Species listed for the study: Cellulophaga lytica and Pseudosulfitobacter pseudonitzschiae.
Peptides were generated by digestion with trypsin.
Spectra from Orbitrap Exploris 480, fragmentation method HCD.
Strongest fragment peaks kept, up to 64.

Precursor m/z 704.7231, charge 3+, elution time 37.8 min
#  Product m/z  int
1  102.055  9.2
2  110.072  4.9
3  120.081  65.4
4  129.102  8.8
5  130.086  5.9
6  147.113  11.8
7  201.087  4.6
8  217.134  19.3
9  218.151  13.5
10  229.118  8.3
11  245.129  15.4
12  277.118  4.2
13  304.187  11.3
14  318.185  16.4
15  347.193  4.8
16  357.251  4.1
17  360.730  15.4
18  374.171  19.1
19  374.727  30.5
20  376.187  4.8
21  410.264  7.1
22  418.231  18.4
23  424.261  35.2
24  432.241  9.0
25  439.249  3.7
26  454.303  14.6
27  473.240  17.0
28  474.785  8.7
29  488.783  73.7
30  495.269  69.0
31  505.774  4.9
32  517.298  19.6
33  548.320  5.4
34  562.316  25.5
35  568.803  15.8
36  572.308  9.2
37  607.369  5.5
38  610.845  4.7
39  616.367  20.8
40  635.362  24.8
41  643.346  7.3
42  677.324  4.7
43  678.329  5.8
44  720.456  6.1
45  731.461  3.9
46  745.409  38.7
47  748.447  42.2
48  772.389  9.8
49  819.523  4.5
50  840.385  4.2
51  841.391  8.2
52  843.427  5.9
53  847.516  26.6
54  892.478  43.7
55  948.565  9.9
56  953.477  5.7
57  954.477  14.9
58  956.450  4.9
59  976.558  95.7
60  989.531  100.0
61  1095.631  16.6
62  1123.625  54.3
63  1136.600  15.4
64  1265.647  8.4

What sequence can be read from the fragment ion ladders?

The precursor ion at m/z 704.7231 carries charge 3+, so its neutral mass is 2111.147 Da.

Take water plus a proton (19.018) as the start and read the y series from the C-terminus:
y1 147.113: +128.095 = K
y2 218.151: +71.038 = A
y3 347.193: +129.042 = E
y4 418.231: +71.038 = A
y5 517.298: +99.067 = V
y6 616.367: +99.069 = V
y7 745.409: +129.042 = E
y8 892.478: +147.069 = F
y9 989.531: +97.053 = P
y10 1136.600: +147.069 = F
y11 1265.647: +129.047 = E
Taking the last y ion from MH+ leaves 846.51 = an unresolved gap

b series, N-terminal residue first, counted from a proton (1.007):
b? 635.362: +634.355 = an unresolved gap
b? 748.447: +113.085 = L/I
b? 847.516: +99.069 = V
b? 976.558: +129.042 = E
b? 1123.625: +147.067 = F

So far the sequence reads {634.355}LVEFPFEVVAEAK, with masses in place of the unread parts. Read L as L or I.

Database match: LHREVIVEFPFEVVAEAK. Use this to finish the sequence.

LHREV weighs 634.355, for the gap of 634.355.
The peptide's calculated mass is 2111.142 Da.

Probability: 0.99
Labelled peaks: y1 +K 147.113, y2 +A 218.151, y3 +E 347.193, y4 +A 418.231, y5 +V 517.298, y6 +V 616.367, y7 +E 745.409, y8 +F 892.478, y9 +P 989.531, y9^2 495.269, y10 +F 1136.600, y10^2 568.803, y11 +E 1265.647, b5 635.362, b5^2 318.185, b6 +I 748.447, b6^2 374.727, b7 +V 847.516, b7^2 424.261, b8 +E 976.558, b8^2 488.783, b9 +F 1123.625, b9^2 562.316, b10^2 +P 610.845, y1-H2O 129.102, y1-NH3 130.086, a5 607.369, a6 720.456, a7 819.523, a8 948.565, a9 1095.631, internal-AE 201.087, internal-FP-CO 217.134, internal-EV 229.118, internal-FP 245.129, internal-EF 277.118, internal-EFP 374.171, internal-VEF 376.187, internal-VEFP 473.240, internal-PFEVV 572.308, internal-PFEVVA 643.346, imm(E) 102.055, imm(H) 110.072, imm(F) 120.081